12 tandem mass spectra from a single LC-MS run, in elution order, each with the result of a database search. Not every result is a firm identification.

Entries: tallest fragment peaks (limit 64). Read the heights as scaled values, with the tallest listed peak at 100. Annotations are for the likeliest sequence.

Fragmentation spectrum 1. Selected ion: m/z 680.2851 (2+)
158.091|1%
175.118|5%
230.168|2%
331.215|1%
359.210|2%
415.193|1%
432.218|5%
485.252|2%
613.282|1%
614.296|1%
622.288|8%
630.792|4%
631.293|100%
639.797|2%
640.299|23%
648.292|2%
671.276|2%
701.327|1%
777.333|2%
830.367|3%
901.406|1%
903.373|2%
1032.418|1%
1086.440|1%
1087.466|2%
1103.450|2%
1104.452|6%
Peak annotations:
ion	m/z
precursor-H3PO4++	631.293
y4+	432.218
y1+	175.118
b6-H3PO4+	830.367
precursor-H2O++	671.276
b3-H3PO4+	485.252
y9-H3PO4+	903.373
b1+	359.210
tag ion	230.168
y7+	777.333
b9-H3PO4+	1087.466
y6+	648.292
y1-NH3+	158.091
b4-H3PO4+	614.296
b7-H3PO4+	901.406
a1+	331.215
b5-H3PO4+	701.327
y4-NH3+	415.193
What it could be:
- [TMT6plex]-EGS[Phospho]ESEAGER: 99%

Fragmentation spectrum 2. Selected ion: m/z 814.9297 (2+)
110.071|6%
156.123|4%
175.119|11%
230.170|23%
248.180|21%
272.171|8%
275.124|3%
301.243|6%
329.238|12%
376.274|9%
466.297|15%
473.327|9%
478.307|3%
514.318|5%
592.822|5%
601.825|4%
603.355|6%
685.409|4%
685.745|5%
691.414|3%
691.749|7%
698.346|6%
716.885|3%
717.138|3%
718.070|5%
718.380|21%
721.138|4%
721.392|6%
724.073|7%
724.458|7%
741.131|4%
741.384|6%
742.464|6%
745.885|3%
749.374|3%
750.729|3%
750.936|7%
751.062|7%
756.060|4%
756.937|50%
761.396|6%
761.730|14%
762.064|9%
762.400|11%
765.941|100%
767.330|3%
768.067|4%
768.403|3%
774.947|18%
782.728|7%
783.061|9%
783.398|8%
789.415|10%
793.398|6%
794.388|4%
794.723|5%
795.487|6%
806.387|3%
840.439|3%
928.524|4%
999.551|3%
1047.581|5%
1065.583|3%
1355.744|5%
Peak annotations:
ion	m/z
precursor-H3PO4++	765.941
tag ion	230.170
b4+	718.380
b2+	466.297
b1+	329.238
b5+	789.415
y1+	376.274
a1+	301.243
b3+	603.355
imm(H)	110.071
y5-H3PO4+	742.464
y9-H3PO4++	601.825
y7-H3PO4+	928.524
y5+	840.439
y8-H3PO4+	1065.583
b7+	999.551
What it could be:
- [TMT6plex]-VHHDAPLS[Phospho]SK[TMT6plex]: 50%
- [TMT6plex]-VHHDAPLSS[Phospho]K[TMT6plex]: 50%

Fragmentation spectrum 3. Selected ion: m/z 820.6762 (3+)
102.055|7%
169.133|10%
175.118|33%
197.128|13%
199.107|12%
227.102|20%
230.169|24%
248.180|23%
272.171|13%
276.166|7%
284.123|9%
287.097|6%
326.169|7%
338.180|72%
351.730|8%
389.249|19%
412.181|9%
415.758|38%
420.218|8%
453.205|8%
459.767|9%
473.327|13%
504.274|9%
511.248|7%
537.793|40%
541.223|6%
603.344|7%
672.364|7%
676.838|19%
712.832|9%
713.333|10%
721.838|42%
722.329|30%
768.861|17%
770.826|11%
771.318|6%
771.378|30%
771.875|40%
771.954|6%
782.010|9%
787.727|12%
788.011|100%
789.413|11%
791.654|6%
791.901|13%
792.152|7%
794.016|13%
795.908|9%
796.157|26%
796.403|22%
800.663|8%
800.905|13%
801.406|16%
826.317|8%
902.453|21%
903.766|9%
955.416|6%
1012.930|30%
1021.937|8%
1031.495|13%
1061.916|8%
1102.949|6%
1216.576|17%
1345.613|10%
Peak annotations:
ion	m/z
precursor-H3PO4+++	788.011
y2+	338.180
b5++	537.793
b3++	415.758
y1+	175.118
b13-H3PO4++	1012.930
tag ion	230.169
b7++	676.838
b9-H3PO4++	768.861
b13++	1061.916
y6+	826.317
y3+	453.205
imm(E)	102.055
b12-H3PO4++	955.416
What it could be:
- [TMT6plex]-K[TMT6plex]QDEDYDS[Phospho]DEEDDYR: 99%

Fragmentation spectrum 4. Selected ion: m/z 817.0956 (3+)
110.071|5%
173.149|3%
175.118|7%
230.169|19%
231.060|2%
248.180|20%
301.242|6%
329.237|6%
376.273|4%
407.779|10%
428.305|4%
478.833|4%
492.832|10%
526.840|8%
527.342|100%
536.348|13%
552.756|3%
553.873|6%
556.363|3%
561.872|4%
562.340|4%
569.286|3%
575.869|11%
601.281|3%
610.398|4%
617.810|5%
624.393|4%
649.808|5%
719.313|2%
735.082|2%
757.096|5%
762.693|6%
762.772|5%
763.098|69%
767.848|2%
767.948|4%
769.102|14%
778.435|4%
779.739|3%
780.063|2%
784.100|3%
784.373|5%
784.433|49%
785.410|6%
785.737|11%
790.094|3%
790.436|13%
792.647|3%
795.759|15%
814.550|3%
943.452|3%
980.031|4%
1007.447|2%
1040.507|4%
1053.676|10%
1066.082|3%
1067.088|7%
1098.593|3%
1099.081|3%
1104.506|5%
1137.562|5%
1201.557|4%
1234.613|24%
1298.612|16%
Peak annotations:
ion	m/z
b6-H3PO4++	527.342
precursor-H3PO4+++	784.433
y12-CH4SO+	1234.613
tag ion	230.169
y12+	1298.612
precursor-CH4SO+++	795.759
b7-H3PO4++	575.869
b6-H3PO4+	1053.676
b5++	492.832
y1+	175.118
b1+	329.237
a1+	301.242
y10+	1104.506
y12-CH4SO++	617.810
y12++	649.808
y11-CH4SO+	1137.562
y10-CH4SO+	1040.507
b2+	428.305
y11+	1201.557
b8-H3PO4++	624.393
b3+	556.363
y11++	601.281
y10++	552.756
y9-CH4SO+	943.452
y11-CH4SO++	569.286
y9+	1007.447
What it could be:
- [TMT6plex]-VVQAK[TMT6plex]S[Phospho]PPPPSTQM[Oxidation]ANSR: 99%

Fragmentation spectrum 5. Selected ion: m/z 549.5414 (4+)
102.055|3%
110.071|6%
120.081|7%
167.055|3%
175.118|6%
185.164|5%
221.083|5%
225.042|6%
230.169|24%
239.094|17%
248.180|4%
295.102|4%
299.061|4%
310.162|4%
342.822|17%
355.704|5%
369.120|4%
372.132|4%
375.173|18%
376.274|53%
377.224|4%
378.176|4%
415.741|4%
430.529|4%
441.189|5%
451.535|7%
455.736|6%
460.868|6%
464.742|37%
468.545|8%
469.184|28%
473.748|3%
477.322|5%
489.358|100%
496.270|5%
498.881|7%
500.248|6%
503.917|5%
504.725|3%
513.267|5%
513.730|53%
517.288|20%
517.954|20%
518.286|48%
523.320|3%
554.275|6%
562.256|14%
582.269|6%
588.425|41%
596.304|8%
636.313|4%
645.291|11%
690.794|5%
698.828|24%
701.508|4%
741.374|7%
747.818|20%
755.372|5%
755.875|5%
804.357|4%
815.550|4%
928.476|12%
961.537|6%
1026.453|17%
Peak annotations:
ion	m/z
y2+	489.358
b6++	513.730
y1+	376.274
y3+	588.425
b6-H3PO4++	464.742
int. PPC[Carbamidomethyl]N	469.184
tag ion	230.169
b10-H3PO4++	698.828
b10++	747.818
b7+++	375.173
b6+	1026.453
b6+++	342.822
b7++	562.256
b6-H3PO4+	928.476
b10+++	498.881
int. PPC[Carbamidomethyl]NL	582.269
b9+++	460.868
b11-H3PO4++ 13C	755.875
b9++	690.794
b7-H3PO4++	513.267
b11-H3PO4++	755.372
int. PC[Carbamidomethyl]N	372.132
b11++	804.357
y4+	701.508
y5+	815.550
b6-H2O++	504.725
What it could be:
- [TMT6plex]-RSS[Phospho]RDDPPC[Carbamidomethyl]NLVLK[TMT6plex]: 50%
- [TMT6plex]-RS[Phospho]SRDDPPC[Carbamidomethyl]NLVLK[TMT6plex]: 50%

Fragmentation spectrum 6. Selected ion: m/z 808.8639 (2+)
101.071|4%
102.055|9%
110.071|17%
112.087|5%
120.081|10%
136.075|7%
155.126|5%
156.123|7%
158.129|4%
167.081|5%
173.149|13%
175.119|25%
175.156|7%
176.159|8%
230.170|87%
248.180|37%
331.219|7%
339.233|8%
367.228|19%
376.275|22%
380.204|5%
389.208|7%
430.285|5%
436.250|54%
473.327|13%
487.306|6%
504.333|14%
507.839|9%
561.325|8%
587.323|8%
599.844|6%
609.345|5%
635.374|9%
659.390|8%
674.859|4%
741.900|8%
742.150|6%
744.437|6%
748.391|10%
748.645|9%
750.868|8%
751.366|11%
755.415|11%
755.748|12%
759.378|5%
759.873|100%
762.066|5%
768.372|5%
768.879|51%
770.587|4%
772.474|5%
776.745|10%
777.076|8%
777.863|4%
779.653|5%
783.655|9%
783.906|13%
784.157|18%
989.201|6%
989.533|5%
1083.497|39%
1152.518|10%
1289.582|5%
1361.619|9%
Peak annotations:
ion	m/z
precursor-H3PO4++	759.873
tag ion	230.170
b2-H3PO4+	436.250
y8+	1083.497
y1+	175.119
b1+	367.228
imm(H)	110.071
imm(F)	120.081
y9-H3PO4+	1152.518
a1+	339.233
imm(Y)	136.075
imm(R-NH3)	112.087
What it could be:
- [TMT6plex]-HS[Phospho]PSFWNYNR: 90%

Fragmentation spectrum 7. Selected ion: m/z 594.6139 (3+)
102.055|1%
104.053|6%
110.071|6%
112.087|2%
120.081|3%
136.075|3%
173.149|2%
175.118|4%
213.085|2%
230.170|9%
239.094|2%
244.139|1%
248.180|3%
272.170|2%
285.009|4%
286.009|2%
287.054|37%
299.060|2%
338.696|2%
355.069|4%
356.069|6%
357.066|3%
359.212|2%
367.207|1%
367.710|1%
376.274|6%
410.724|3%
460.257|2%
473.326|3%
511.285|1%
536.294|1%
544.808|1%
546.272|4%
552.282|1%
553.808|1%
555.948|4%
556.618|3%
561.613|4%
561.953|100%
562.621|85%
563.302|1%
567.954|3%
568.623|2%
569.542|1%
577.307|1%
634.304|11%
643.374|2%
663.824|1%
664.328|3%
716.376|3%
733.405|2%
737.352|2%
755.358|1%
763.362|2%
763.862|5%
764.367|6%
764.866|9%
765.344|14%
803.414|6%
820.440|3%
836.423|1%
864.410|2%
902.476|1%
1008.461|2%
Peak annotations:
ion	m/z
precursor-H3PO4+++	561.953
b5+	765.344
b4+	634.304
tag ion	230.170
imm(M)	104.053
y1+	175.118
y7-H3PO4+	820.440
y7-H3PO4++	410.724
imm(Y)	136.075
a5+	737.352
y8-H3PO4++	460.257
b6+	864.410
b1+	359.212
b8+	1008.461
y6-H3PO4+	733.405
imm(R-NH3)	112.087
y5-H3PO4++	338.696
y2-H3PO4+	244.139
y4-H3PO4+	563.302
y6-H3PO4++	367.207
imm(E)	102.055
What it could be:
- [TMT6plex]-EMSGMVSGIYRS[Phospho]R: 99%

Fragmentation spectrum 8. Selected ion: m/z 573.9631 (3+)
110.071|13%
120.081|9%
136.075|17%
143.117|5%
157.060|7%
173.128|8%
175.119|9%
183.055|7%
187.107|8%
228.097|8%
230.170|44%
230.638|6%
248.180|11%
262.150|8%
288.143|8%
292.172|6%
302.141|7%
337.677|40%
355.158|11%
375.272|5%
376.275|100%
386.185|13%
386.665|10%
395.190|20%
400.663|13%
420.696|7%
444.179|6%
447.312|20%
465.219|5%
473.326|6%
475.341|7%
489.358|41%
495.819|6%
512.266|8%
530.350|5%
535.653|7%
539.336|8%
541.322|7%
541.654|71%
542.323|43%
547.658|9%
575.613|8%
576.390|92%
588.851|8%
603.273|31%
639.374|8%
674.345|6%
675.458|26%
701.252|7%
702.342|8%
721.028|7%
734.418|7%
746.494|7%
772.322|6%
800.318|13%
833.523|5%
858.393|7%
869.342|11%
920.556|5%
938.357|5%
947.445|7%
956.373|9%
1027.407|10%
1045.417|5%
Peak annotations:
ion	m/z
y1+	376.275
y3+	576.390
tag ion	230.170
y2+	489.358
b4-H3PO4+	603.273
y4+	675.458
b5+	800.318
b6-H2O+	869.342
b8-H2O+	1027.407
b7-H2O+	956.373
b5-H3PO4+	702.342
b8-H3PO4+	947.445
b4+	701.252
y5+	746.494
a5+	772.322
y6+	833.523
y7+	920.556
b8+	1045.417
What it could be:
- [TMT6plex]-S[Phospho]GSC[Carbamidomethyl]VSSAVSLK[TMT6plex]: 85%
- [TMT6plex]-SGS[Phospho]C[Carbamidomethyl]VSSAVSLK[TMT6plex]: 10%

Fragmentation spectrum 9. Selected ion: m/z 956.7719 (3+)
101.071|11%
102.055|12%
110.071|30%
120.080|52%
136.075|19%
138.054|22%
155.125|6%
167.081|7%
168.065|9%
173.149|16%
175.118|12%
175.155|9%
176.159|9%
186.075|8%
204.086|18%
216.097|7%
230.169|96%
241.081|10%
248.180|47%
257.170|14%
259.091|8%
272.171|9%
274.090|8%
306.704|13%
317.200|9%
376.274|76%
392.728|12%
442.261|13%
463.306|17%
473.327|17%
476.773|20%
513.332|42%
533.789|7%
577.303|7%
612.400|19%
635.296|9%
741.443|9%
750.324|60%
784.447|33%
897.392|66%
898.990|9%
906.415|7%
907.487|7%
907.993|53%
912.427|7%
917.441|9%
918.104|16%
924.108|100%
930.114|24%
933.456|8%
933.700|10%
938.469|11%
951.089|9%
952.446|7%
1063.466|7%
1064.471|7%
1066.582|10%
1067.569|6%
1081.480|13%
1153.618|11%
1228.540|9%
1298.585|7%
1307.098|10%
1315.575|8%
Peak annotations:
ion	m/z
precursor-H3PO4+++	924.108
tag ion	230.169
y1+	376.274
b6+	897.392
b5+	750.324
imm(F)	120.080
y2+	513.332
y5+	784.447
imm(H)	110.071
y7-H3PO4++	476.773
y3+	612.400
y2++	257.170
y6++	442.261
b8+	1081.480
y3++	306.704
y5++	392.728
y9-H3PO4+	1153.618
imm(Q)	101.071
y8-H3PO4+	1066.582
b9+	1228.540
b1+	317.200
precursor-NH3+++	951.089
b4+	635.296
b10+	1315.575
b8-H2O+ 13C	1064.471
y9-H3PO4++	577.303
int. SQ	216.097
y8-H3PO4++	533.789
b8-H2O+	1063.466
What it could be:
- [TMT6plex]-SC[Carbamidomethyl]SADFPSFSSSQSNS[Phospho]VGDVHK[TMT6plex]: 95%

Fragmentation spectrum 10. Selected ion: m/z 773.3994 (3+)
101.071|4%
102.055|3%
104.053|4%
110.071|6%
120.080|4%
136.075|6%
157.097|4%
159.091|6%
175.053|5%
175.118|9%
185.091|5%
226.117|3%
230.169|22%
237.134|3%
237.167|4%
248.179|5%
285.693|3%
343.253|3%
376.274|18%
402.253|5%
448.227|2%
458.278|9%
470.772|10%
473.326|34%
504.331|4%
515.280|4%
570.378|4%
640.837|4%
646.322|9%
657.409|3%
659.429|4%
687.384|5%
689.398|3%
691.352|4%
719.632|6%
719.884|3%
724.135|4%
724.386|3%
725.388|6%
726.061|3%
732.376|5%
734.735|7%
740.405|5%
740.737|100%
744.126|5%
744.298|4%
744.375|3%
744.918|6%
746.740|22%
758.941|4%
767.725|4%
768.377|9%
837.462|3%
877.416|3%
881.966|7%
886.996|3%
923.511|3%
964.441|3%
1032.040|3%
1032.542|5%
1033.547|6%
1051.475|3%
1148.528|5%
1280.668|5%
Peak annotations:
ion	m/z
precursor-H3PO4+++	740.737
tag ion	230.169
b7++	470.772
y1+	175.118
b2+	458.278
y17-H3PO4++	881.966
b13-H3PO4++	744.918
imm(W)	159.091
b5+	687.384
y6+	732.376
y12-H3PO4+	1280.668
precursor-NH3+++	767.725
y12-H3PO4++	640.837
b1+	343.253
int. GAP	226.117
b16-H3PO4++	886.996
b7-NH3+	923.511
b15-H3PO4++	837.462
y3+	448.227
What it could be:
- [TMT6plex]-LDTGAPRPPATVT[Phospho]NAVSWR: 50%
- [TMT6plex]-LDTGAPRPPAT[Phospho]VTNAVSWR: 35%

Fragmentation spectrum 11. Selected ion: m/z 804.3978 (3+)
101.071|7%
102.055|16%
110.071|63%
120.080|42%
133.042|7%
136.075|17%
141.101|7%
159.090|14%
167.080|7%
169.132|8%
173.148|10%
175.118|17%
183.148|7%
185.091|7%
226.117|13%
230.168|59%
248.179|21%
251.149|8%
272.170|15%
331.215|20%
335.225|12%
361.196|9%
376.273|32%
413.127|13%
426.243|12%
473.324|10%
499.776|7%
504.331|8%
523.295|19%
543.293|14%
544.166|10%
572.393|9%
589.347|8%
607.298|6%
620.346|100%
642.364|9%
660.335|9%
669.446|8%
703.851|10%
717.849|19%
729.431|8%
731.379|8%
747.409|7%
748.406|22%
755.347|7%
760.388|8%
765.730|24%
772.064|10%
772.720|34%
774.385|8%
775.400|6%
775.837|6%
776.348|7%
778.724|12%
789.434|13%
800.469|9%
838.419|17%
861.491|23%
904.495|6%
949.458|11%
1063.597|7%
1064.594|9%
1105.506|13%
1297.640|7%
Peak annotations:
ion	m/z
y6+	620.346
imm(H)	110.071
tag ion	230.168
imm(F)	120.080
y8+	861.491
y7+	748.406
b1+	331.215
y5+	523.295
y1+	175.118
b3+	543.293
b5+	789.434
b8-H3PO4+	1105.506
int. QP	226.117
y4+	426.243
b6+	949.458
b4+	642.364
int. LH	251.149
y7-NH3+	731.379
imm(C(cam))	133.042
imm(Q)	101.071
y9++	499.776
b11++	775.837
What it could be:
- [TMT6plex]-TPDVFC[Carbamidomethyl]SS[Phospho]PLHLQPPPPGR: 70%
- [TMT6plex]-TPDVFC[Carbamidomethyl]S[Phospho]SPLHLQPPPPGR: 25%

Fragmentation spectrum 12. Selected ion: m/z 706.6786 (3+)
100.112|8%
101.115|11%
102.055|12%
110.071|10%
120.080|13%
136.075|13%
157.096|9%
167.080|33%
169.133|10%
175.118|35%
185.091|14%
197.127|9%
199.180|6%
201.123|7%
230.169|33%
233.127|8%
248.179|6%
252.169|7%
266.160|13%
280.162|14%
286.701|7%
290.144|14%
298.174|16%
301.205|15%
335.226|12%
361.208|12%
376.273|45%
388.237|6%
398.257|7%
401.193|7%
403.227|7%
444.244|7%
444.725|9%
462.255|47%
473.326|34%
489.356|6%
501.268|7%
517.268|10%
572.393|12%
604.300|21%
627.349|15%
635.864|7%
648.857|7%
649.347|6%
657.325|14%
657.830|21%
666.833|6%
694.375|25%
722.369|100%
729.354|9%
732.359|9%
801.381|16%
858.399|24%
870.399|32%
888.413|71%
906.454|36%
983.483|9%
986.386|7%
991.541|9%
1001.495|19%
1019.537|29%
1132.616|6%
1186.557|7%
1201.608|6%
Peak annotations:
ion	m/z
b4+	722.369
y8-H3PO4+	888.413
b2+	462.255
b6+	906.454
y1+	175.118
tag ion	230.169
int. PS-H2O	167.080
y15-H2O++	870.399
b7+	1019.537
a4+	694.375
y5+	604.300
y9-H3PO4+	1001.495
y7-H3PO4+	801.381
int. PSL	298.174
y2+	290.144
int. PSL-H2O	280.162
int. PS	185.091
imm(Y)	136.075
b1+	361.208
y4+	517.268
a7+	991.541
int. PS-CO	157.096
y6+	732.359
y8+	986.386
y3+	403.227
int. SL	201.123
b2-H2O+	444.244
y7-H3PO4++	401.193
y11-H3PO4+	1201.608
b8+	1132.616
What it could be:
- [TMT6plex]-MTPYPSLISS[Phospho]QSNLDR: 85%
- [TMT6plex]-MTPYPSLIS[Phospho]SQSNLDR: 15%

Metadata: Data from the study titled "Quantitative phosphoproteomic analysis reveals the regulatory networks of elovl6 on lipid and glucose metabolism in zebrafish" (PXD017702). Source organism: Danio rerio. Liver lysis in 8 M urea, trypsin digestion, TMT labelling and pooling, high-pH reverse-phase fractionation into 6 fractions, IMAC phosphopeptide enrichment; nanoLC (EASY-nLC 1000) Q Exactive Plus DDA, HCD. The sample: material: liver; extract: IMAC phosphopeptide enrichment; tmt mix: wild type and elovl6 knockout livers. Proteins were cut into peptides with trypsin. Acquisition: HCD on Q Exactive Plus.